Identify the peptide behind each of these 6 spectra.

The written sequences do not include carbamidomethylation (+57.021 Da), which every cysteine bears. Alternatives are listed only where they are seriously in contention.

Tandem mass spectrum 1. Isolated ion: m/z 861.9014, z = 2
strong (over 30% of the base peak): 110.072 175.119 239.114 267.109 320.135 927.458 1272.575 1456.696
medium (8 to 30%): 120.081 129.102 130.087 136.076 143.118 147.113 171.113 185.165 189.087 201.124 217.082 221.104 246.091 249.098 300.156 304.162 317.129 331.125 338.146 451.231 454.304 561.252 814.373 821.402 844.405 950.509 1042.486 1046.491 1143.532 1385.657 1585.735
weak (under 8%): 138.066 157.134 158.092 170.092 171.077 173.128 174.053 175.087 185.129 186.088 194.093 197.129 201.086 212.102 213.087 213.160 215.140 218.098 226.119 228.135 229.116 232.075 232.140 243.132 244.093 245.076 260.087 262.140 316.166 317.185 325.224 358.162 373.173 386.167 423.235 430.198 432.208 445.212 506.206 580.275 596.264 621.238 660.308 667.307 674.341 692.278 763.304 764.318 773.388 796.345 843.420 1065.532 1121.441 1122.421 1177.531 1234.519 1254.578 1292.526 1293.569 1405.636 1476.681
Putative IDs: {"HEAIETDIFAYEER": "near certain"}
Molecular formula: C76H111N19O27
Bonds covered: 12 of 13
Matched peaks: 110.072 imm(H) | 120.081 imm(F) | 136.076 imm(Y) | 157.134 AI-CO internal | 158.092 y1-NH3 | 175.119 y1 | 185.129 AI internal | 189.087 TD-CO internal | 201.086 EA internal | 201.124 DI-CO internal | 215.140 IE-CO internal | 217.082 TD internal | 229.116 DI internal | 239.114 a2 | 243.132 IE internal | 249.098 b2-H2O | 267.109 b2 | 304.162 y2 | 320.135 b3-H2O | 338.146 b3 | 423.235 a4 | 451.231 b4 | 580.275 b5 | 596.264 y4 | 667.307 y5 | 796.345 b7 | 814.373 y6 | 927.458 y7 | 1042.486 y8 | 1143.532 y9 | 1272.575 y10 | 1385.657 y11 | 1456.696 y12 | 1585.735 y13

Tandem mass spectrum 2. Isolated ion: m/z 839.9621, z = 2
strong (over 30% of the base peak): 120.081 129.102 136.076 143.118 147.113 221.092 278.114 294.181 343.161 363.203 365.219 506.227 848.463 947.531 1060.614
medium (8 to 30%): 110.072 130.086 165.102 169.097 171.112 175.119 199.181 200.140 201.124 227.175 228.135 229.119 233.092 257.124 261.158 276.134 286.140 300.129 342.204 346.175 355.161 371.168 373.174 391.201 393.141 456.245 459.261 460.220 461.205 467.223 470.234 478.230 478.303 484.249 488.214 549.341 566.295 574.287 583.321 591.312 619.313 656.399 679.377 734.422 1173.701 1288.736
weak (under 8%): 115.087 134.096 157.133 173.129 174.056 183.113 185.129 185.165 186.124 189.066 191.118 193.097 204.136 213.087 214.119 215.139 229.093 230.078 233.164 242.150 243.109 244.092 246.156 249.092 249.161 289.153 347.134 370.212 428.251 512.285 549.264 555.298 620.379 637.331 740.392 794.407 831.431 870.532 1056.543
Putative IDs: {"YGGIDILVNNAAIAFK": "near certain"}
Molecular formula: C78H123N19O22
Bonds covered: 14 of 15
Matched peaks: 120.081 imm(F) | 129.102 y1-H2O | 130.086 y1-NH3 | 136.076 imm(Y) | 143.118 GI-CO internal | 147.113 y1 | 157.133 AI-CO internal | 171.112 GI internal | 185.129 AI internal | 186.124 VN-CO internal | 193.097 a2 | 199.181 IL-CO internal | 201.124 ID-CO internal | 214.119 VN internal | 221.092 b2 | 227.175 IL internal | 228.135 GGI internal | 229.093 NN internal | 229.119 ID internal | 257.124 NAA internal | 278.114 b3 | 286.140 GID internal | 294.181 y2 | 300.129 NNA internal | 342.204 IDI internal | 343.161 GGID internal | 363.203 a4 | 365.219 y3 | 370.212 NAAI internal | 371.168 NNAA internal | 391.201 b4 | 478.230 a5 | 478.303 y4 | 488.214 b5-H2O | 506.227 b5 | 549.341 y5 | 591.312 a6 | 619.313 b6 | 620.379 y6 | 734.422 y7 | 831.431 y8-NH3 | 848.463 y8 | 947.531 y9 | 1060.614 y10 | 1173.701 y11 | 1288.736 y12

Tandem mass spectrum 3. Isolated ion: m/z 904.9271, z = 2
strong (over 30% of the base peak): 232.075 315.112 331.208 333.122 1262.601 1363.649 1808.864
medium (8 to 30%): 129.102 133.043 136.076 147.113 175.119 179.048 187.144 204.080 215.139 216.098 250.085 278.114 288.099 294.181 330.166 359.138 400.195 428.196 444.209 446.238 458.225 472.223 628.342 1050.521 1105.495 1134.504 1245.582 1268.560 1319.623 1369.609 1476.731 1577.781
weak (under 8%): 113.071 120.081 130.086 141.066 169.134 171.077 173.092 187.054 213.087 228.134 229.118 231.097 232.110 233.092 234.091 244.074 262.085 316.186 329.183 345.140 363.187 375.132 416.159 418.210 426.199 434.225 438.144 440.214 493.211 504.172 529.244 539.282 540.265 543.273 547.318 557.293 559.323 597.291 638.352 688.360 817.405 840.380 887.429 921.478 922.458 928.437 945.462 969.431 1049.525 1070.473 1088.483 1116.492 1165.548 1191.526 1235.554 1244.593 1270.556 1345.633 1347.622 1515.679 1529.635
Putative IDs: {"CATITPDENRVEEFK": "near certain"}
Molecular formula: C76H121N21O28S
Bonds covered: 9 of 14
Matched peaks: 120.081 imm(F) | 129.102 y1-H2O | 130.086 y1-NH3 | 133.043 a1 | 147.113 y1 | 173.092 AT internal | 187.144 TI-CO internal | 204.080 a2 | 213.087 PD internal | 215.139 TI internal | 229.118 VE internal | 232.075 b2 | 294.181 y2 | 315.112 b3-H2O | 316.186 TIT internal | 333.122 b3 | 400.195 ENR internal | 428.196 b4-H2O | 529.244 b5-H2O | 921.478 y7 | 1050.521 y8 | 1165.548 y9 | 1244.593 y10-H2O | 1245.582 y10-NH3 | 1262.601 y10 | 1345.633 y11-H2O | 1363.649 y11 | 1369.609 b12-NH3 | 1476.731 y12 | 1515.679 b13 | 1577.781 y13

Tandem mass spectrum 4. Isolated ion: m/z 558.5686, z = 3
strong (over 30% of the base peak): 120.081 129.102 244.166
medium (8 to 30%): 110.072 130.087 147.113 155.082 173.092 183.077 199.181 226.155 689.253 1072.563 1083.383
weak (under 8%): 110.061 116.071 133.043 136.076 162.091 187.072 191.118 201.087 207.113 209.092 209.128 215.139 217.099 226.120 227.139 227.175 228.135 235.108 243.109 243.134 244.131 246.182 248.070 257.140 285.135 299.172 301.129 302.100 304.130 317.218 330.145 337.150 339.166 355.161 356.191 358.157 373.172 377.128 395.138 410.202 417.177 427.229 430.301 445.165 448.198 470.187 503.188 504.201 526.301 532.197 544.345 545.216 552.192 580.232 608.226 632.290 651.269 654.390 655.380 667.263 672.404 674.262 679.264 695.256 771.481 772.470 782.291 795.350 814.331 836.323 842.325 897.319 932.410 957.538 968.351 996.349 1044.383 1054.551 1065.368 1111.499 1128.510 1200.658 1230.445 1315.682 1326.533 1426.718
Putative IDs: {"EAFSCFHYSDADPK": "near certain"}
Molecular formula: C74H100N18O25S
Bonds covered: 7 of 13
Matched peaks: 110.072 imm(H) | 120.081 imm(F) | 129.102 y1-H2O | 130.087 y1-NH3 | 133.043 imm(C(cam)) | 136.076 imm(Y) | 147.113 y1 | 173.092 a2 | 183.077 b2-H2O | 187.072 DA internal | 201.087 b2 | 207.113 FS-CO internal | 217.099 FS-H2O internal | 226.155 y2-H2O | 227.139 y2-NH3 | 235.108 FS internal | 244.166 y2 | 248.070 SC internal | 257.140 FH-CO internal | 285.135 FH internal | 301.129 HY internal | 302.100 DAD internal | 330.145 b3-H2O | 377.128 FSC-H2O internal | 395.138 FSC internal | 417.177 b4-H2O | 445.165 CFH internal | 448.198 FHY internal | 503.188 HYSD internal | 532.197 SCFH internal | 608.226 CFHY internal | 632.290 y6 | 795.350 y7 | 932.410 y8 | 1326.533 y11

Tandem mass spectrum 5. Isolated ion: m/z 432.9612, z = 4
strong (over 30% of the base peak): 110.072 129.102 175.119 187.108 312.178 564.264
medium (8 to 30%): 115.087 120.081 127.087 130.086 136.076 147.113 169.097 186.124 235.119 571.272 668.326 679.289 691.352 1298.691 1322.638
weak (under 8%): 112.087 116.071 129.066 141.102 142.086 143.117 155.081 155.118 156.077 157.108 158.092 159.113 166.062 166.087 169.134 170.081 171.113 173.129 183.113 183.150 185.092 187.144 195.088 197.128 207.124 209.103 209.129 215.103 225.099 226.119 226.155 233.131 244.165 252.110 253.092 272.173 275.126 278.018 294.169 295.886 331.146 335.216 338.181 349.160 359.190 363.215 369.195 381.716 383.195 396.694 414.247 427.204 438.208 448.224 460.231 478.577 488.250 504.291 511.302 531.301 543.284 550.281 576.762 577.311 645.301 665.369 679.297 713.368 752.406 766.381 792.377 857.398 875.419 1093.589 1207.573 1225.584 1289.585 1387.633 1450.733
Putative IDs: {"DVKPHNVM(ox)IDHDHR": "near certain"}
Molecular formula: C72H113N25O23S
Bonds covered: 10 of 13
Matched peaks: 110.072 imm(H) | 112.087 imm(R-NH3) | 157.108 y1-H2O | 158.092 y1-NH3 | 175.119 y1 | 187.108 a2 | 207.124 PH-CO internal | 215.103 b2 | 225.099 DH-CO internal | 226.155 KP internal | 235.119 PH internal | 252.110 HN internal | 253.092 DH internal | 294.169 y2-H2O | 312.178 y2 | 331.146 y5-H2O(2+) | 349.160 PHN internal | 363.215 KPH internal | 396.694 y6(2+) | 427.204 y3 | 460.231 b8-H2O(2+) | 564.264 y4 | 576.762 y9(2+) | 577.311 b5 | 645.301 y10(2+) | 679.289 y5 | 691.352 b6 | 792.377 y6 | 875.419 y7-CH4SO | 1225.584 y10-CH4SO | 1289.585 y10 | 1322.638 y11-CH4SO | 1450.733 y12-CH4SO

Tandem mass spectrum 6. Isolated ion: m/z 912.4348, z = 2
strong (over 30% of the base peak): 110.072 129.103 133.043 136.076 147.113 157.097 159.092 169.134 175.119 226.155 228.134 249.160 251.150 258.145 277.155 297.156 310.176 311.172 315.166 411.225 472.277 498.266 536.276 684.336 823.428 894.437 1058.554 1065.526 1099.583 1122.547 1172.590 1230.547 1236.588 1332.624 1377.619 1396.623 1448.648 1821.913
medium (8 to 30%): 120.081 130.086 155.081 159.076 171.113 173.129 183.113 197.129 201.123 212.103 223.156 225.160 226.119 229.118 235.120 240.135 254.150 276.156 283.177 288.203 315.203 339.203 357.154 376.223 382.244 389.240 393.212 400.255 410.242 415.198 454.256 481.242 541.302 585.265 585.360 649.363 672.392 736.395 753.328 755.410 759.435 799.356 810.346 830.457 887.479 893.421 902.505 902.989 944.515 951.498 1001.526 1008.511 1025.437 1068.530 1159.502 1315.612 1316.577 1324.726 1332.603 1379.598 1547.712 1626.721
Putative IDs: {"GVASICNGGGGASSIM(ox)IEK": "near certain"}
Molecular formula: C73H126N22O28S2
Bonds covered: 15 of 18
Matched peaks: 129.103 a2 | 130.086 y1-NH3 | 133.043 imm(C(cam)) | 147.113 y1 | 157.097 b2 | 228.134 b3 | 258.145 y2-H2O | 276.156 y2 | 297.156 b4-H2O | 315.166 b4 | 389.240 y3 | 410.242 b5-H2O | 472.277 y4-CH4SO | 536.276 y4 | 585.360 y5-CH4SO | 649.363 y5 | 672.392 y6-CH4SO | 736.395 y6 | 823.428 y7 | 830.457 y8-CH4SO | 887.479 y9-CH4SO | 1001.526 y11-CH4SO | 1008.511 y10 | 1058.554 y12-CH4SO | 1065.526 y11 | 1122.547 y12 | 1172.590 y13-CH4SO | 1236.588 y13 | 1332.624 y14-CH4SO | 1379.598 y14-NH3 | 1396.623 y14

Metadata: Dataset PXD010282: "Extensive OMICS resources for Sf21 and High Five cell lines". Organisms in this study: Spodoptera frugiperda and Trichoplusia ni. The protease used was trypsin. Fragment peaks have been charge-reduced to 1+ wherever their charge could be determined.